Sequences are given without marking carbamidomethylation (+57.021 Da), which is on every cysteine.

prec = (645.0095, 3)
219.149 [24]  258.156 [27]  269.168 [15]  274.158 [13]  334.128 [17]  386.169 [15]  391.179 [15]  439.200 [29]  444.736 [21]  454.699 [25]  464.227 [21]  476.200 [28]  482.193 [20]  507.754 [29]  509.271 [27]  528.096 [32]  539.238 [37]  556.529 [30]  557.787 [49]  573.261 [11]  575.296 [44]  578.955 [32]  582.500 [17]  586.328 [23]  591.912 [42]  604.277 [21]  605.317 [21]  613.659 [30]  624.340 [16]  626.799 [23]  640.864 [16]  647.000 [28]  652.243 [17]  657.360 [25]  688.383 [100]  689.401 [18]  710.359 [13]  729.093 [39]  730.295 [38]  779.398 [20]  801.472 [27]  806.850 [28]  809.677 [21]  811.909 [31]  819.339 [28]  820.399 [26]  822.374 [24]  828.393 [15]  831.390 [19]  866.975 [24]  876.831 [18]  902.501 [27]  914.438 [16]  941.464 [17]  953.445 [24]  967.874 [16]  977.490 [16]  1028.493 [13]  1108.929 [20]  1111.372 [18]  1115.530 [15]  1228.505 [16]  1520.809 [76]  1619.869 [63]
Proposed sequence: EAIVFKDNNTLLIADEK 0.90
Mods: none
Cleavages seen: 8 of 16
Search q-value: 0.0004
Taxon: Flavobacterium johnsoniae
Precursor neutral mass: 1932.007 Da
Peak identities:
- 391.179: y3
- 575.296: y5
- 688.383: y6
- 801.472: y7
- 1520.809: y13
- 1619.869: y14
- 866.975: y15^2+
- 902.501: y16^2+
- 507.754: b9-NH3^2+
- 1115.530: b10-NH3
- 557.787: b10-H2O^2+

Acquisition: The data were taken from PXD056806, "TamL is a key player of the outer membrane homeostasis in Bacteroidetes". Sample from Flavobacterium johnsoniae. The sample: medium: CYE medium. Digestion: trypsin. The mass spectrometer was timsTOF Pro.